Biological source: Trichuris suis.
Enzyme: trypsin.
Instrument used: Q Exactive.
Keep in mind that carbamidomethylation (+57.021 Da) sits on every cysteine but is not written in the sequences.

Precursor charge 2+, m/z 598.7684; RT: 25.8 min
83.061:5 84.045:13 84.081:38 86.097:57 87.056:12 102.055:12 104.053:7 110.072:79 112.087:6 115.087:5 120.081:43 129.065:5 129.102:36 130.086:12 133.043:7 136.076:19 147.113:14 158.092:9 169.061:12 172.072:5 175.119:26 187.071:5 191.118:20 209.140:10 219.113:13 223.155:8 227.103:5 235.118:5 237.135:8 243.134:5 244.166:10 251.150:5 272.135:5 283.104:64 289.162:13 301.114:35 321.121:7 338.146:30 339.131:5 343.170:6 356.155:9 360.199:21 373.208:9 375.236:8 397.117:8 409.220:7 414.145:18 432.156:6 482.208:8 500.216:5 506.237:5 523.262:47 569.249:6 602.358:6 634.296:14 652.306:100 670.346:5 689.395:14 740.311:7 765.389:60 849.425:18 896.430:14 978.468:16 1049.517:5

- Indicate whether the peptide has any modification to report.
  No, none.

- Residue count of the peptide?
  Its length is 11 residues.

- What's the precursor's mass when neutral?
  Computed: 1195.522 Da. Method: (m/z − 1.00728) × 2.

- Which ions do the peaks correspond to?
  175.119 is y1, 289.162 is y3, 360.199 is y4, 523.262 is y5, 652.306 is y6, 765.389 is y7, 896.430 is y8, 187.071 is b2, 301.114 is b3, 432.156 is b4, 158.092 is y1-17, 272.135 is y3-17, 343.170 is y4-17, 506.237 is y5-17, 634.296 is y6-18, 169.061 is b2-18, 283.104 is b3-18, 414.145 is b4-18, 102.055 is a1, 129.065 is int AG, 172.072 is int GN, 243.134 is int IE, 84.045 is Imm-E-18, 86.097 is Imm-L/I, 87.056 is Imm-N, 104.053 is Imm-M, 112.087 is Imm-R-17, 136.076 is Imm-Y

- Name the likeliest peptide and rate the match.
  #1 EGNMIEYAGGR (prob. 90%)

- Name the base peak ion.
  m/z 652.306 is assigned as y6, that is, the last 6 residues (EYAGGR), charge 1+.

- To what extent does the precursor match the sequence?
  By calculation the m/z is 598.7719, which means an error of -5.8 ppm.

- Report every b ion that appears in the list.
  b2, b3 and b4.